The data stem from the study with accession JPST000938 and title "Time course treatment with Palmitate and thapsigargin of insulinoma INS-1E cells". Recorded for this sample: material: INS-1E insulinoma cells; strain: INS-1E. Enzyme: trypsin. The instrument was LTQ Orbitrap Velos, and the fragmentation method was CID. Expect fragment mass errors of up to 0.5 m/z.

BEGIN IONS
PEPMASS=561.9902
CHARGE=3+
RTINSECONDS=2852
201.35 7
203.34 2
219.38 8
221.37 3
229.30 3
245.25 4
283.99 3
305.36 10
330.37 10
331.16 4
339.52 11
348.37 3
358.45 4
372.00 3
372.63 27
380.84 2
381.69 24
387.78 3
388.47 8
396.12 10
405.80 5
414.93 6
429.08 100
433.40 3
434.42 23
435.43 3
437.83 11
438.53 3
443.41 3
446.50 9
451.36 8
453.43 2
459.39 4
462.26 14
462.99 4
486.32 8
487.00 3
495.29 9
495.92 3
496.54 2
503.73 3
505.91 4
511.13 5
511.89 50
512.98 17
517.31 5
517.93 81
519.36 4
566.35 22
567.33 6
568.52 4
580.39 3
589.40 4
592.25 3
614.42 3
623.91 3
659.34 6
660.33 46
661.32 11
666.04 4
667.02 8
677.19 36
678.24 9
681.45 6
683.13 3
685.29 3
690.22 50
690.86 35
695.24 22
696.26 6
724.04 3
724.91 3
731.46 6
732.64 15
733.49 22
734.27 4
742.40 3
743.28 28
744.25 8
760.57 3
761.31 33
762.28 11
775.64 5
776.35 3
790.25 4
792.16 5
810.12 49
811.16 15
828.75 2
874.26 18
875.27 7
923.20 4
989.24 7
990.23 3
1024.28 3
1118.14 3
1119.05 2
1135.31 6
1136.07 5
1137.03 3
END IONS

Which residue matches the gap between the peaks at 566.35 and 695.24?
The gap amounts to 128.89; the matching residue is glutamate (E) at residue mass 129.04.

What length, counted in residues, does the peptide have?
9 residues in total.

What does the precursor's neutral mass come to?
Mass (neutral) 1682.949 Da, computed as (m/z − 1.00728) × 3.

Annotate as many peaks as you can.
- y2+ +K[iTRAQ8plex]D, 566.35
- y3+ +E, 695.24
- y4+ +D, 810.12
- y5++ +L, 462.26
- y6+ +T, 1024.28
- b3+ +[iTRAQ8plex]-ELL, 660.33
- b4+ +T, 761.31
- b4++, 381.69
- b5+ +L, 874.26
- b5++, 437.83
- b6++ +D, 495.29
- b4-H2O+, 743.28
- y2+ 13C, 567.33
- b3+ 13C, 661.32
- y3+ 13C, 696.26
- b4-H2O+ 13C, 744.25
- b4+ 13C, 762.28
- y4+ 13C, 811.16
- b5+ 13C, 875.27

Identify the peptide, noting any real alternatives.
[iTRAQ8plex]-ELLTLDEK[iTRAQ8plex]D
Chance of being right: 99%

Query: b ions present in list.
b3, b4, b5 and b6.

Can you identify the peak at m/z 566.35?
At m/z 566.35 the ion is y2+, which denotes the last 2 residues (KD), charge 1+.